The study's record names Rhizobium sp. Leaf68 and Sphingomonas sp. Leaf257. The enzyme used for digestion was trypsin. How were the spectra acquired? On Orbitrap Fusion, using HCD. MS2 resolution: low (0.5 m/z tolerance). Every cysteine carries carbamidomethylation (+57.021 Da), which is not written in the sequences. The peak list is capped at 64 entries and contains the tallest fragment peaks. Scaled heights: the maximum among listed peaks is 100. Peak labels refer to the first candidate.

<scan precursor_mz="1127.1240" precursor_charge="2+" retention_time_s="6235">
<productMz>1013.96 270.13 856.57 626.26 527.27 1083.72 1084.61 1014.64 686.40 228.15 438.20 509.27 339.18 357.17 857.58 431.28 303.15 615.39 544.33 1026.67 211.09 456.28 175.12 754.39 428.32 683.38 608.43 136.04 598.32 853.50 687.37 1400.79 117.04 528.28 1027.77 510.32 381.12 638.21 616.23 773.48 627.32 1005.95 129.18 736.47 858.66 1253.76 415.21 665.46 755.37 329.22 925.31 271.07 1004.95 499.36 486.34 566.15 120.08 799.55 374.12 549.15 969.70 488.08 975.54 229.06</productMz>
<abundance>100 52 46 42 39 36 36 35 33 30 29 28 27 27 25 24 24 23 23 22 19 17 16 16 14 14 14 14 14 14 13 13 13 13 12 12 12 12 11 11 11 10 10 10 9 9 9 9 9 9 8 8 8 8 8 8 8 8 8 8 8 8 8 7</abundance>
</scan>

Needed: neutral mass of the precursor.
2252.233 Da [(m/z − 1.00728) × 2].

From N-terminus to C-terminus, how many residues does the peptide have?
Its length is 24 residues.

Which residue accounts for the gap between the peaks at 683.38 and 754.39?
The gap amounts to 71.01; the matching residue is alanine (A) at residue mass 71.04.

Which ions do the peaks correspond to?
175.12 y1 +R
303.15 y3 +GA
431.28 y4 +Q
544.33 y5 +I
615.39 y6 +A
686.40 y7 +A
799.55 y8 +L
856.57 y9 +G
969.70 y10 +I
1026.67 y11 +G
1083.72 y12 +G
1253.76 y14 +GL
1400.79 y15 +F
1013.96 y22^2
228.15 b2 +VQ
683.38 b7
754.39 b8 +A
853.50 b9 +V
527.27 y5-17
598.32 y6-17
211.09 b2-17
665.46 b7-18
736.47 b8-18
120.08 F immonium
528.28 y5-17 13C
616.23 y6 13C
687.37 y7 13C
755.37 b8 13C
857.58 y9 13C
1027.77 y11 13C

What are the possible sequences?
VQPGDSVAVFGLGGIGLAAIQGAR [0.99]

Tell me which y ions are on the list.
y1, y3, y4, y5, y6, y7, y8, y9, y10, y11, y12, y14, y15 and y22.

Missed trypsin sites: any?
It has none.